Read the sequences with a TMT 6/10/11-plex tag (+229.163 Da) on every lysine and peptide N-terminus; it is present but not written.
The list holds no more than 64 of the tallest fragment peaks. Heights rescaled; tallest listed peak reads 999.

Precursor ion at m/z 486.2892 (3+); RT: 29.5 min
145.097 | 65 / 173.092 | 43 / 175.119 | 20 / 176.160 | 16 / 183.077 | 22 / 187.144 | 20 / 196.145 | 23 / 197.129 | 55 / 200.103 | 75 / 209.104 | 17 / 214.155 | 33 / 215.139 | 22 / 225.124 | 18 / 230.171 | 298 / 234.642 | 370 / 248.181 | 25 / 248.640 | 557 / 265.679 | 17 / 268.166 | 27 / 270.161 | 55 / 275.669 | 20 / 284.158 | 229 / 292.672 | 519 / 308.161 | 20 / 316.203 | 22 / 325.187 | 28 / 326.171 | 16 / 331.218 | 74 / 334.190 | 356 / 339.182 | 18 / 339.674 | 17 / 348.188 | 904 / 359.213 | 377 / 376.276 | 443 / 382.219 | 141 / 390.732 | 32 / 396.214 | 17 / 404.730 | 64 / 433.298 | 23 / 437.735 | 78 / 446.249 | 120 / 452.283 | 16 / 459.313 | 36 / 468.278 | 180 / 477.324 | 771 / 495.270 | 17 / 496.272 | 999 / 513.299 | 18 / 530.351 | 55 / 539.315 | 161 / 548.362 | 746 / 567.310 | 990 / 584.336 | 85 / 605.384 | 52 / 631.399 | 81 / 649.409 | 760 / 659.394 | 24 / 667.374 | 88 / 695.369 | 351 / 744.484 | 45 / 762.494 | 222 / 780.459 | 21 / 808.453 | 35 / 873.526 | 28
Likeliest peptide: EHAQLTATK
Confidence in the match: 99%
Competing matches: -
Modifications: only the fixed ones | Calculated mass: 1455.8451 Da | Mass error: +0.4 ppm | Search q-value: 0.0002 | Observed mass: 1455.846 Da
Annotated peaks: int TA-CO (145.097) | int TA (173.092) | int LT-CO (187.144) | int LT-H2O (197.129) | int AQ (200.103) | int HA (209.104) | int LT (215.139) | tag ion (230.171) | b(2) 2+ (248.640) | y(3)-H2O 2+ (265.679) | b(3) 2+ (284.158) | y(4)-H2O 2+ (316.203) | a(1) (331.218) | b(4)-H2O 2+ (339.182) | b(4)-NH3 2+ (339.674) | b(4) 2+ (348.188) | b(1) (359.213) | y(1) (376.276) | b(5)-NH3 2+ (396.214) | b(5) 2+ (404.730) | b(6)-H2O 2+ (446.249) | y(2)-H2O (459.313) | a(2) (468.278) | y(2) (477.324) | b(2) (496.272) | y(3)-H2O (530.351) | a(3) (539.315) | y(3) (548.362) | b(3) (567.310) | y(4)-H2O (631.399) | y(4) (649.409) | a(4) (667.374) | b(4) (695.369) | y(5)-H2O (744.484) | y(5) (762.494) | a(5) (780.459) | b(5) (808.453) | y(6)-NH3 (873.526)

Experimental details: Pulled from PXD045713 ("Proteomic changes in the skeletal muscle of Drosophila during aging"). Sample: Drosophila melanogaster. Conditions of this sample: run type: fraction series; strain: w1118; material: thorax (skeletal muscle), male; mixed conditions: age 1 week and 8 weeks; fraction: 13. The proteins had been digested by trypsin. Recorded with HCD fragmentation (instrument: Orbitrap Fusion).